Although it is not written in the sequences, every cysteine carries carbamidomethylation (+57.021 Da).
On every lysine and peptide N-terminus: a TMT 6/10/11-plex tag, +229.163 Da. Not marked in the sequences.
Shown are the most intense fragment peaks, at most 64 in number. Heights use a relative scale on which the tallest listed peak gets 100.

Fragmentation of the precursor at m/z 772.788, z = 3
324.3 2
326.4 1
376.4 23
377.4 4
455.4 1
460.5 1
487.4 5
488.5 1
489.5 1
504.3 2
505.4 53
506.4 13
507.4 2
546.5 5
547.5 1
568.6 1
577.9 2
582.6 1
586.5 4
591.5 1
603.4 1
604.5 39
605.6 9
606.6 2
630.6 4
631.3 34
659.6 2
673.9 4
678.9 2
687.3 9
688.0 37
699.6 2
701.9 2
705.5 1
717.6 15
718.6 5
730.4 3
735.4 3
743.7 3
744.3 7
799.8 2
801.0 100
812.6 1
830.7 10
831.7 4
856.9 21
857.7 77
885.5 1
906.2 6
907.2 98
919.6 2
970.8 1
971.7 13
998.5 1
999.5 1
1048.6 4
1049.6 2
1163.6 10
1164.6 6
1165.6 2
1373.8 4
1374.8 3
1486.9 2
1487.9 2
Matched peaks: 376.4 y1 +K, 505.4 y2 +E, 604.5 y3 +V, 717.6 y4 +L, 830.7 y5 +L, 919.6 b6, 1048.6 b7 +E, 1163.6 b8 +D, 1373.8 b10 +PL, 687.3 b10++, 1486.9 b11 +I, 744.3 b11++, 856.9 b13++ +LL, 487.4 y2-H2O, 586.5 y3-H2O, 377.4 y1 iso1, 488.5 y2-H2O iso1, 506.4 y2 iso1, 605.6 y3 iso1, 718.6 y4 iso1, 831.7 y5 iso1, 1049.6 b7 iso1, 1164.6 b8 iso1, 1374.8 b10 iso1, 1487.9 b11 iso1
Best match: TQVFDVEDPLILLVEK
ID confidence: 99%
Modifications: only the fixed ones | Theoretical neutral mass: 2315.3394 Da | Share of listed intensity explained: 37% | Source protein: Uncharacterized protein (PECAL_4P08240, A0A8J2WZB5)

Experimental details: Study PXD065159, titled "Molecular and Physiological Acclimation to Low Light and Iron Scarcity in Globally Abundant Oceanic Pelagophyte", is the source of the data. Derived from Pelagomonas calceolata. Experimental condition: strain: CCMP1756; material: cells; medium: Aquil synthetic seawater; mixed conditions: iron replete, deplete and resupply at high and low light, day and night, plus pooled reference; fraction: 10. The proteins had been digested by trypsin. Instrument: LTQ Orbitrap Velos, CID. Fragments were measured at unit resolution, so match them within 0.5 m/z.